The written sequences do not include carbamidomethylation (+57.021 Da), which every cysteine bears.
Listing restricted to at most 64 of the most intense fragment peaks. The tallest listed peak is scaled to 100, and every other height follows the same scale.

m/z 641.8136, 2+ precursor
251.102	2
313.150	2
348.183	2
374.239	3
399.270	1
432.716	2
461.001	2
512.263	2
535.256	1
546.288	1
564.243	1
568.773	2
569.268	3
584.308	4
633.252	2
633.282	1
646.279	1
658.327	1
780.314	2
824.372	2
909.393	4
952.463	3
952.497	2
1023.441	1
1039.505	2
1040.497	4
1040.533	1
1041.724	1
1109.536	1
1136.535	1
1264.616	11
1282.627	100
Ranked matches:
* DKSKDYGDNIK: 99%
Elemental formula: C54H87N15O21
Calculated monoisotopic mass: 1281.6201 Da
Precursor error: -5.8 ppm
Explained intensity: 75%
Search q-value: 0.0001
Observed mass: 1281.613 Da
Order taken from the database: D5-Y6, G7-D8
Peaks accounted for:
b3-18: 313.150
y3: 374.239
y5: 546.288
b10^2: 568.773
y10^2: 584.308
y7: 824.372
b8: 909.393
y8: 952.463
b9: 1023.441
y9: 1039.505
b10: 1136.535
parent: 1282.627

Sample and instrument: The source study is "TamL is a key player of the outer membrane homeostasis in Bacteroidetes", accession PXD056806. Sample: Flavobacterium johnsoniae. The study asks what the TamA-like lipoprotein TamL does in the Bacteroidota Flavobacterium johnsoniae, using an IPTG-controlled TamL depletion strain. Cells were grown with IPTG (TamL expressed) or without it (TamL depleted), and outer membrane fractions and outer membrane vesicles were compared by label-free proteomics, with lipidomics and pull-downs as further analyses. Experimental condition: medium: CYE medium. Proteolysis was carried out with trypsin. Data acquired on timsTOF Pro.